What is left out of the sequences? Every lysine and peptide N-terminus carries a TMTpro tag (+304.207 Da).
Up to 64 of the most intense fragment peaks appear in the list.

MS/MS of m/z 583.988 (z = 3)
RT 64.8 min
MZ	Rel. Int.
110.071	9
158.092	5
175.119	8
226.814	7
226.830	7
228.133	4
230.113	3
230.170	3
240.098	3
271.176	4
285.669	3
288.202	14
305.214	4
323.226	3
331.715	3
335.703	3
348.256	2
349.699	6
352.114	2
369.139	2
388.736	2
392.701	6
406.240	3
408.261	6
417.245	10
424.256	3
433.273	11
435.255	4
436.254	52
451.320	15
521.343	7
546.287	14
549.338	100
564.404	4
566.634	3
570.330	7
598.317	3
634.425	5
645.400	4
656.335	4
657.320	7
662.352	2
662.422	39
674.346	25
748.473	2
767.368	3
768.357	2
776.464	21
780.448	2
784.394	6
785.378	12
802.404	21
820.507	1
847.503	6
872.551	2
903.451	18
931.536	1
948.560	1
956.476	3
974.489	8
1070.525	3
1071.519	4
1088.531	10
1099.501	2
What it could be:
- MLINATQQEELR, 99%
Molecular formula: C68[13C]7H129N19[15N]2O24S
Monoisotopic mass: 1748.9416 Da
Explained intensity: 77%
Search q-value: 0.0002
Precursor neutral mass: 1748.942 Da
Peak identities:
  549.338 b2
  436.254 b1
  662.422 b3
  674.346 y5
  802.404 y6
  776.464 b4
  903.451 y7
  288.202 y2
  546.287 y4
  785.378 y6-NH3
  417.245 y3
  1088.531 y9
  175.119 y1
  974.489 y8
  657.320 y5-NH3
  521.343 a2
  847.503 b5
  784.394 y6-H2O
  392.701 y6-H2O++
  408.261 a1
  158.092 y1-NH3
  634.425 a3
  271.176 y2-NH3
  228.133 internal-IN
  656.335 y5-H2O
  305.214 intact tag
  230.113 internal-TQ
  956.476 y8-H2O
  1070.525 y9-H2O
  748.473 a4

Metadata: The proteins had been digested by trypsin. The experiment used Orbitrap Fusion Lumos as its mass spectrometer.